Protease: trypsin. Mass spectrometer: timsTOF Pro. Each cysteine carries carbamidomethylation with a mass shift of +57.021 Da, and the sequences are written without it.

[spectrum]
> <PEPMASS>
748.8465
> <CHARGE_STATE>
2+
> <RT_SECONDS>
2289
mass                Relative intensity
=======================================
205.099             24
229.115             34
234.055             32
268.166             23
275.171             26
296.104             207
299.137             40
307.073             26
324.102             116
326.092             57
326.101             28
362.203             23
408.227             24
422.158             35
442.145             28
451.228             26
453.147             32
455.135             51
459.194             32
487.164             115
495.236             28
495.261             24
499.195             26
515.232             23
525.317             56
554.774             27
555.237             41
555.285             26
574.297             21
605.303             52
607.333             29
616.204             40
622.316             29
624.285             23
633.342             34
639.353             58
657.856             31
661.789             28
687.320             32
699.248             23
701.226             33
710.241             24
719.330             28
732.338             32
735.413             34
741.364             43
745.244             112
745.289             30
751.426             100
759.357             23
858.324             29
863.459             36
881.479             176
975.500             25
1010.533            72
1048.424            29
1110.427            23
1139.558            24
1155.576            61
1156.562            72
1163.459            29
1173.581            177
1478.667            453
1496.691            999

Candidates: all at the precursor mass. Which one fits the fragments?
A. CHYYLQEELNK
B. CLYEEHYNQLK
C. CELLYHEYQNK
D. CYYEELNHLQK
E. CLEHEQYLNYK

D, that is, CYYEELNHLQK. Ion matches (b and y): 0 for A, 0 for B, 0 for C, 11 for D and 0 for E.

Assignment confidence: 99%
Assignments:
275.17 → y2
296.10 → a2
324.10 → b2
487.16 → b3
525.32 → y4
616.20 → b4
622.32 → y5-NH3
639.35 → y5
735.41 → y6-NH3
745.24 → b5
858.32 → b6
863.46 → y7-H2O
881.48 → y7
1010.53 → y8
1155.58 → y9-H2O
1156.56 → y9-NH3
1173.58 → y9